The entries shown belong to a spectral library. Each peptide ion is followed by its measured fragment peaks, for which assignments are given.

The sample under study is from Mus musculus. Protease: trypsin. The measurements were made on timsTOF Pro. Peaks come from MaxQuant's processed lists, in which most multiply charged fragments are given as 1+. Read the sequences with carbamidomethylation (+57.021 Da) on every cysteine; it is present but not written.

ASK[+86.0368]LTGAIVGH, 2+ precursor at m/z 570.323
300.225	5	?
312.162	3	y3
346.213	2	?
355.195	26	b3-H2O
373.207	13	b3
415.248	3	?
425.245	5	y4
429.264	2	?
442.262	3	?
458.294	2	a4
468.282	2	b4-H2O
480.271	3	?
486.291	13	b4
496.284	4	y5
499.283	3	?
539.797	3	?
541.333	2	?
552.317	4	?
553.306	32	y6
555.348	2	?
559.340	3	a5
587.329	3	b5
588.342	3	?
644.347	2	b6
646.359	2	?
654.354	100	y7
697.379	5	b7-H2O
716.388	2	?
740.441	2	?
749.437	2	y8-H2O
767.438	79	y8
829.492	2	?
927.544	4	b9
930.537	2	?
963.558	3	y9-H2O
981.572	32	y9
1068.606	18	y10
1078.588	2	?
1121.625	22	?
1139.638	49	prec
Reliability: fairly confident

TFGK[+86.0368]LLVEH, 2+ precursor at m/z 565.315
221.128	3	a2
249.123	5	b2
267.107	2	y2-H2O
268.104	3	?
272.159	2	int(GK[+86.0368])
306.142	4	b3
384.185	10	y3
385.245	3	int(GK[+86.0368]L)
403.741	5	y6-H2O++
419.230	3	int(FGK[+86.0368])
441.770	3	?
495.254	3	?
497.272	10	y4
497.402	2	?
498.326	6	int(GK[+86.0368]LL)
514.839	3	?
520.278	9	b4
556.310	10	prec-H2O++
556.823	6	?
597.399	2	?
610.353	35	y5
615.351	4	b5-H2O
627.811	2	?
633.363	3	b5
645.392	4	?
688.397	6	?
726.433	3	?
728.435	3	b6-H2O
745.446	4	?
747.454	5	?
755.395	2	?
801.487	3	?
802.485	5	?
824.484	6	y6
845.501	5	b7
864.505	5	?
881.509	100	y7
883.523	7	?
1028.575	15	y8
1129.624	63	prec
Reliability: fairly confident

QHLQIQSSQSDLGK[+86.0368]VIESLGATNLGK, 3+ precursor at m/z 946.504
603.350	3	y6
620.349	1	b5
660.367	12	y7
683.346	3	b12++
748.409	1	b6
773.449	3	y8
859.946	2	b15-NH3++
860.479	5	y9
915.993	2	b16-H2O++
943.532	1	?
948.812	1	?
989.524	5	y10
1102.604	7	y11
1104.623	1	?
1137.560	1	b10
1201.677	2	y12
1252.591	2	b11
1347.664	2	b12-H2O
1366.671	3	?
1422.695	1	b13
1472.827	3	y14
1636.834	7	b14
1701.932	2	?
1735.896	11	b15
1788.981	1	?
1848.982	8	b16
1979.029	5	?
2065.076	3	b18
2160.130	2	b19-H2O
2179.142	4	?
2235.152	2	b20
2635.408	2	?
2821.477	4	?
2837.499	100	prec
Reliability: fairly confident

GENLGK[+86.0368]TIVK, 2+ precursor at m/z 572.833
228.136	4	?
301.113	8	b3
379.223	4	?
386.200	6	?
414.201	7	b4
414.743	2	?
422.767	2	?
460.313	5	y4
479.277	4	?
488.280	59	?
488.344	2	?
537.301	3	?
597.318	2	?
603.369	7	?
674.445	10	y5
685.351	4	b6
713.454	4	y6-H2O
731.468	97	y6
757.431	3	?
775.471	2	?
785.453	2	?
844.554	24	y7
849.397	3	?
854.537	3	?
855.547	5	?
882.480	2	?
918.461	4	?
924.538	3	?
958.593	31	y8
998.552	3	b9
1016.514	3	?
1030.467	4	?
1032.489	3	?
1087.645	3	y9
1109.622	11	?
1125.553	3	?
1127.635	31	?
1144.527	5	?
1144.647	100	?
1147.561	30	?
Reliability: fairly confident